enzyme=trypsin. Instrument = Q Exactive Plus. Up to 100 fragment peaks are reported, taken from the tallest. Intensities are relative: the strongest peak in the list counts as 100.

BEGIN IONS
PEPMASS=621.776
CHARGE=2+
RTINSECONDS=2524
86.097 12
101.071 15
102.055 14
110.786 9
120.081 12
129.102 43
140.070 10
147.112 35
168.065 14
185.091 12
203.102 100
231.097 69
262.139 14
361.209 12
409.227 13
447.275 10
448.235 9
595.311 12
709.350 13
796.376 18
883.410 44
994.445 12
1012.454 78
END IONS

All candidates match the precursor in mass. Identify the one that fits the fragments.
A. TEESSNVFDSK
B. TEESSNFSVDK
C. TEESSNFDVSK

TEESSNFSVDK, choice B. Matched ions (b and y): 7 for A, 10 for B and 8 for C.

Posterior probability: 99%
Fragment assignments:
102.055  immonium E
120.081  immonium F
129.102  y1-H2O
147.112  y1
203.102  a2
231.097  b2
262.139  y2
361.209  y3
448.235  y4
595.311  y5
709.350  y6
796.376  y7
883.410  y8
994.445  y9-H2O
1012.454  y9